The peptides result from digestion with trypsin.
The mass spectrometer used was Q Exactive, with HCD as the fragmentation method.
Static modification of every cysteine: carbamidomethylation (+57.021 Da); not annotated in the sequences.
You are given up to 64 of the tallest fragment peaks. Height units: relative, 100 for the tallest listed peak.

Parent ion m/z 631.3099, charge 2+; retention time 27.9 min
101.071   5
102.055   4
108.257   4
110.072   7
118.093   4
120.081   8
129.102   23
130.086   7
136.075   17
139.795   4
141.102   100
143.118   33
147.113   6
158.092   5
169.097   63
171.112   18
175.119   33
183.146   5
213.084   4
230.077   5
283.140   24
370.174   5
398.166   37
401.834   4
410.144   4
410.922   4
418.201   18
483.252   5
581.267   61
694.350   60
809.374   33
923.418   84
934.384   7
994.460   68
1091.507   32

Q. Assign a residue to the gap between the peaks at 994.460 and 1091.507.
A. The two peaks differ by 97.047; this matches proline (P), residue mass 97.053.

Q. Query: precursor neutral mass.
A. The calculation (m/z − 1.00728) × 2 returns 1260.605 Da.

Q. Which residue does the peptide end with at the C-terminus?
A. It is arginine (R).

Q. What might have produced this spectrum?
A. VAPANDIYNER
Match confidence: 99%
Close rivals: none in contention

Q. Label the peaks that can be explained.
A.
| m/z | ion |
|---|---|
| 102.055 | E immonium |
| 136.075 | Y immonium |
| 141.102 | AP-CO internal |
| 143.118 | a2 |
| 158.092 | y1-NH3 |
| 169.097 | AP internal |
| 171.112 | b2 |
| 175.119 | y1 |
| 230.077 | ND internal |
| 283.140 | PAN internal |
| 398.166 | PAND internal |
| 418.201 | y3 |
| 581.267 | y4 |
| 694.350 | y5 |
| 809.374 | y6 |
| 923.418 | y7 |
| 994.460 | y8 |
| 1091.507 | y9 |

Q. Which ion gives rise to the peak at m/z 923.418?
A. At m/z 923.418: y7, corresponding to the last 7 residues (NDIYNER), charge 1+.

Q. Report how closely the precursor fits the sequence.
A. From the calculated m/z, 631.3122, an error of -3.7 ppm follows.